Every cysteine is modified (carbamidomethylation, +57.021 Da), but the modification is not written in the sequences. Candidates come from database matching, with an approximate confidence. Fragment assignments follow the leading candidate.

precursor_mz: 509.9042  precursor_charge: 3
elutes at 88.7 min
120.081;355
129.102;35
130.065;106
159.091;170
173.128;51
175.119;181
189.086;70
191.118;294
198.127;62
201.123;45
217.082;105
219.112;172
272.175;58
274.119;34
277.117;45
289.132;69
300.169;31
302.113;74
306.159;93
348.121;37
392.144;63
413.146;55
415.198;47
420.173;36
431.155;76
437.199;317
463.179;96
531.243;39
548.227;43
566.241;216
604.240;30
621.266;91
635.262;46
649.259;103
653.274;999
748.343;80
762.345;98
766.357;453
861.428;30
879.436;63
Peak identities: 120.081 imm. F, 159.091 imm. W, 173.128 internal LS-CO, 175.119 y1, 189.086 internal SE-CO, 191.118 a2, 201.123 internal LS, 217.082 internal SE, 219.112 b2, 272.175 internal WL-CO, 274.119 internal DW-CO, 277.117 internal FE, 289.132 y2-NH3, 300.169 internal WL, 302.113 internal DW, 306.159 y2, 348.121 internal SEM, 392.144 internal FED, 413.146 internal EDW-H2O, 415.198 internal DWL, 420.173 y3-NH3, 431.155 internal EDW, 437.199 y3, 463.179 b4, 548.227 y4-H2O, 566.241 y4, 621.266 a5, 635.262 y5-H2O, 649.259 b5, 653.274 y5, 748.343 y6-H2O, 762.345 b6, 766.357 y6, 861.428 y7-H2O, 879.436 y7
Possible peptides: {"AFEDWLLSEMMR": "99%"}
Theoretical neutral mass: 1526.6898 Da; Cleavages seen: 9 of 11; Order not shown by the fragments: A1-F2, E3-D4

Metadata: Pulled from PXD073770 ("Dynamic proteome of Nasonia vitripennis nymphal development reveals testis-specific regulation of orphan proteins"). Species sampled: Nasonia vitripennis. Tissues crushed in liquid nitrogen, lysed in PBS with 0.1% SDS and protease inhibitors; 15 µg short-run SDS-PAGE, single band in-gel reduced, alkylated, trypsin-digested; label-free nanoLC-MS/MS on Q Exactive HF. Cleaved with trypsin. What were the spectra measured on? Q Exactive HF.